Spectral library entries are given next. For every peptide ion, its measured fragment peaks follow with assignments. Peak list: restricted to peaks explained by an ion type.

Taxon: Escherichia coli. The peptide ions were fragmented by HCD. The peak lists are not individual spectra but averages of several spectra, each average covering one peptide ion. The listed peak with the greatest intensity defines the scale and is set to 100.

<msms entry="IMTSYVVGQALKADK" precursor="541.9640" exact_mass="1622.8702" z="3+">
<x>129.103 130.087 136.076 147.113 161.092 171.077 171.150 186.088 189.087 199.145 205.100 217.137 223.108 233.096 235.145 242.187 245.133 251.103 257.125 262.141 263.140 315.167 333.177 334.140 350.172 352.151 370.209 415.741 433.209 451.219 461.273 465.276 514.810 574.356 596.342 639.858 645.396 690.380 755.899 756.421 773.451 813.446 830.474 929.543 1028.612 1191.674</x>
<ab>68 13 75 21 7 5 8 6 9 5 6 100 13 8 18 9 24 18 10 8 13 4 16 37 11 26 7 7 5 16 16 10 8 11 9 8 16 12 6 7 6 5 71 58 19 6</ab>
<ion>"y1-H2O" "y1-NH3" "imm Y" "y1" "TS-CO internal" "TS-H2O internal" "VV-CO internal" "GQ internal" "TS internal" "VV internal" "MT-CO internal" "a2" "SY-CO internal" "MT internal" "YV-CO internal" "LK internal" "b2" "SY internal" "GQA internal" "y2" "YV internal" "y3-H2O" "y3" "TSY-H2O internal" "SYV internal" "TSY internal" "GQAL internal" "y8++" "b4" "TSYV internal" "y4" "y9++" "y10++" "y5" "y11++" "y12++" "y6" "y13++" "y14++" "y7-NH3" "y7" "y8-NH3" "y8" "y9" "y10" "y11"</ion>
</msms>
Match confidence: 0.99

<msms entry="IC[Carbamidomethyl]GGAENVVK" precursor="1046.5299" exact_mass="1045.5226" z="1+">
<x>84.081 86.097 147.113 214.118 244.093 246.182 274.123 275.081 343.161 345.250 346.118 431.209 459.202 459.291 560.251 588.248 588.338 674.292 685.263 702.287 716.393 784.330 801.354 900.424 916.427 933.447 1029.503</x>
<ab>7 24 16 27 6 28 23 20 15 13 47 14 19 89 14 21 35 6 29 61 8 29 100 25 7 30 21</ab>
<ion>"imm K-NH3" "imm L/I" "y1" "NV internal" "EN internal" "y2" "b2" "C[Carbamidomethyl]GG internal" "ENV internal" "y3" "C[Carbamidomethyl]GGA internal" "a5" "b5" "y4" "a6" "b6" "y5" "a7" "b7-NH3" "b7" "y7" "b8-NH3" "b8" "b9" "y9-NH3" "y9" "parent-NH3"</ion>
</msms>
Match confidence: 0.99